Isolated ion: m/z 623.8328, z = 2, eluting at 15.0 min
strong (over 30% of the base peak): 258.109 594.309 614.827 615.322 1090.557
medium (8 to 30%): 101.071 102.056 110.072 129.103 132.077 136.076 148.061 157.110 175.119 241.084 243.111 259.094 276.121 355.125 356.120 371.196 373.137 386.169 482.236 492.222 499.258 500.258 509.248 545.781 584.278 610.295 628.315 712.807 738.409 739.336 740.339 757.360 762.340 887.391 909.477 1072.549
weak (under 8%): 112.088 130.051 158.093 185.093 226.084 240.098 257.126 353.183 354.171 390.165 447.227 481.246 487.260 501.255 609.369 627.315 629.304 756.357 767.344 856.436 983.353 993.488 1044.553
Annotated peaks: 615.322 prec-NH3++; 614.827 prec-H2O++; 1090.557 y9+; 157.110 y1-H2O+; 175.119 y1+; 136.076 imm. Y; 509.248 y4+; 355.125 int EEN-H2O; 373.137 int EEN; 1072.549 b9+; 738.409 b6+; 102.056 imm. E; 545.781 y9++; 909.477 b8+; 492.222 y4-NH3+; 112.088 imm. R-NH3; 1044.553 a9+; 609.369 b5+; 993.488 y8+; 158.093 y1-NH3+; 767.344 y6+
Top candidate: RPILEENGYR (99%)
Modified residues: none
Molecular formula: C54H87N17O17
Precursor mass error: +3.6 ppm
Intensity explained: 45%
Bonds covered: 7 of 9
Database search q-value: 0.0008
Cleavage: one end was not made by the enzyme

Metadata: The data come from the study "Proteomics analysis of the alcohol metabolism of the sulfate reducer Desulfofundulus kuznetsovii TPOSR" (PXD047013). Biological source: Desulfofundulus sp. TPOSR. Conditions of this sample: strain: TPOSR (DSM 110707); genome: GCF_011393055.1; material: cells; treatment: lactate (20 mM) as electron donor; time: mid-exponential phase. Digestion of the proteins employed trypsin. Acquired on Orbitrap Exploris 480 with HCD.